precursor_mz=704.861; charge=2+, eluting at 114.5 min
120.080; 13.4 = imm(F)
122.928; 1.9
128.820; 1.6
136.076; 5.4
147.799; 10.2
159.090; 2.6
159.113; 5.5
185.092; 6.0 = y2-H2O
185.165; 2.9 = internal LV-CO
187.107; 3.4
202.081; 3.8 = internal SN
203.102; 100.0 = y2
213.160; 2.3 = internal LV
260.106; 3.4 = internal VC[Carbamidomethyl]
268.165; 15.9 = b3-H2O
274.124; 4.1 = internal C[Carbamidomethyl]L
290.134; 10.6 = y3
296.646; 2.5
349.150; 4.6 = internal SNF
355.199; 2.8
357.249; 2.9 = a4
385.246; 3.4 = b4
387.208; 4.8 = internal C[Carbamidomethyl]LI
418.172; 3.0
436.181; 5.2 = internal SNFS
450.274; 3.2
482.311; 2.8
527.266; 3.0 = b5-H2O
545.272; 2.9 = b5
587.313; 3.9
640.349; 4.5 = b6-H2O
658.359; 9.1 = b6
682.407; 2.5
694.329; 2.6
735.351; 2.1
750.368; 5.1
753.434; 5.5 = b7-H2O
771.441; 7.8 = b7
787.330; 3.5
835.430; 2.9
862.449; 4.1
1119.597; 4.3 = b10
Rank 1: ATLVC[Carbamidomethyl]LISNFSPS
Estimated confidence: 0.99
PTMs: carbamidomethylation on C5; Elemental formula: C62H101N15O20S; Monoisotopic mass: 1407.7068 Da; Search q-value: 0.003; Measured neutral mass: 1407.707 Da; Peptide ends: one end was not made by the enzyme; Order not fixed by the main ion series: A1-V4, S8-F10, P12-S13

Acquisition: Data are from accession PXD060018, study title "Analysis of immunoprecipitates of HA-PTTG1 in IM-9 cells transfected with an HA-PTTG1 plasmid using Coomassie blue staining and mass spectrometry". Organism of origin: Homo sapiens. Sample details: strain: IM-9; material: cells; genotype: overexpression of HA-PTTG1; treatment: anti-HA immunoprecipitation (bait HA-PTTG1); extract: anti-HA agarose immunoprecipitate, SDS-PAGE gel bands. Proteolytic enzyme: trypsin. The mass spectrometer used was LTQ Orbitrap, with HCD as the fragmentation method.